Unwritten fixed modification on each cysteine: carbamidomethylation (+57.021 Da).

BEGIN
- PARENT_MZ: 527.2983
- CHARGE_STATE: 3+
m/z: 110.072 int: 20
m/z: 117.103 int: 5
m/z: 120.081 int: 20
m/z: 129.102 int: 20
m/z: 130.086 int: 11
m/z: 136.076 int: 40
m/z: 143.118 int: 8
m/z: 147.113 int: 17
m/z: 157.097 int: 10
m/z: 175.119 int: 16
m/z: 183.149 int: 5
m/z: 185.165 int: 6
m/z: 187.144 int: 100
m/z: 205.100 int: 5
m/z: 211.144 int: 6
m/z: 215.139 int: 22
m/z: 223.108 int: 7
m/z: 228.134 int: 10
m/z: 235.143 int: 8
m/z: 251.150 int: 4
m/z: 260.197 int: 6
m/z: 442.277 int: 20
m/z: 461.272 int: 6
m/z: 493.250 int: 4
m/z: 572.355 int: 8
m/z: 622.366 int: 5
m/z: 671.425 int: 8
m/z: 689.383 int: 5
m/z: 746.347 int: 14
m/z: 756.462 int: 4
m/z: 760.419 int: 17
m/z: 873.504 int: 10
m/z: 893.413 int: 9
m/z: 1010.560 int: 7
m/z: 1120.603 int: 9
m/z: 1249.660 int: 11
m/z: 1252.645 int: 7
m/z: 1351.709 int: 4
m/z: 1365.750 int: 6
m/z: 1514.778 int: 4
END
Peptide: TLVQQHLAEVSNLK, probability 0.99
PTMs: none
Matched intensity: 56%
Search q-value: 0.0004
Measured neutral mass: 1578.873 Da
Order not shown by the fragments: T1-L2, V3-Q5, E9-V10, S11-N12
Peak labels:
- 187.144: a2
- 215.139: b2
- 110.072: immonium H
- 129.102: y1-H2O
- 147.113: y1
- 760.419: y7
- 130.086: y1-NH3
- 1249.660: y11-NH3
- 873.504: y8
- 228.134: internal VQ
- 1120.603: y10-H2O
- 1010.560: y9
- 260.197: y2
- 1365.750: y12
- 461.272: y4
- 689.383: y6
- 251.150: internal HL
- 493.250: internal VQQH

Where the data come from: The study covers Spodoptera frugiperda and Trichoplusia ni. Conditions of this sample: strain: Sf21; material: cells; extract: tryptic peptides, high pH reversed-phase prefractionated; method: MaxQuant Andromeda peak list, HCD FTMS. Proteolytic enzyme: trypsin. The peak lists were processed by MaxQuant, which moves fragments of known charge to their 1+ m/z.